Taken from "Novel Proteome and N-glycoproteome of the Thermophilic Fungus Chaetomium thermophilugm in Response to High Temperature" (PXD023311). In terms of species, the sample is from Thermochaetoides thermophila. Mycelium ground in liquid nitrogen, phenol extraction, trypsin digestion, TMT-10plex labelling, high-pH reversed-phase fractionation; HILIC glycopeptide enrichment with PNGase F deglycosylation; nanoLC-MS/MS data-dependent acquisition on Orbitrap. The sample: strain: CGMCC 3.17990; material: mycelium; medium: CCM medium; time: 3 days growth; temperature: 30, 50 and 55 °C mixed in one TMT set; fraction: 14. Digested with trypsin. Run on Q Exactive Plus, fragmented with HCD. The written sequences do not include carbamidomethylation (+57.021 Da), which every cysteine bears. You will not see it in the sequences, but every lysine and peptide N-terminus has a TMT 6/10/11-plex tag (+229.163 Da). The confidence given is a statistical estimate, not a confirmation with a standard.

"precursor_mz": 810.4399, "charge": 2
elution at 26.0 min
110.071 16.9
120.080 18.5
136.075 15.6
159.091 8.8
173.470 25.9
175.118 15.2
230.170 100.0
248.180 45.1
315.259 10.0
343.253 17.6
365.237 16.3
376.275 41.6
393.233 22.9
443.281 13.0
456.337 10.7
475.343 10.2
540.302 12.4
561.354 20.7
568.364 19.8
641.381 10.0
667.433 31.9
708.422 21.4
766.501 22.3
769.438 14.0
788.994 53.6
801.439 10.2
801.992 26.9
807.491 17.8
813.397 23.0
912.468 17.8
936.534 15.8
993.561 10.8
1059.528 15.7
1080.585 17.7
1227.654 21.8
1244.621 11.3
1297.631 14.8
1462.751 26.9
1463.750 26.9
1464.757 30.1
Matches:
- YFSGEVFGQK 99%
Modified residues: only the fixed ones | Formula: C71[13C]8H116N14[15N]2O20 | Theoretical neutral mass: 1618.8761 Da | Precursor mass error: -6.7 ppm | Matched intensity: 49% | From protein: Uncharacterized protein CTHT_0071780 (CTHT_0071780, P0CT47) | Location: 29-38
Marked peaks:
| m/z | ion |
|---|---|
| 376.275 | y1 +K |
| 561.354 | y3 +GQ |
| 708.422 | y4 +F |
| 807.491 | y5 +V |
| 936.534 | y6 +E |
| 993.561 | y7 +G |
| 1080.585 | y8 +S |
| 1227.654 | y9 +F |
| 393.233 | b1 +Y |
| 540.302 | b2 +F |
| 813.397 | b5 +SGE |
| 912.468 | b6 +V |
| 1059.528 | b7 +F |
| 1244.621 | b9 +GQ |
| 365.237 | a1 |
| 801.439 | precursor-H2O++ |
| 120.080 | F immonium |
| 136.075 | Y immonium |
| 230.170 | cleaved tag |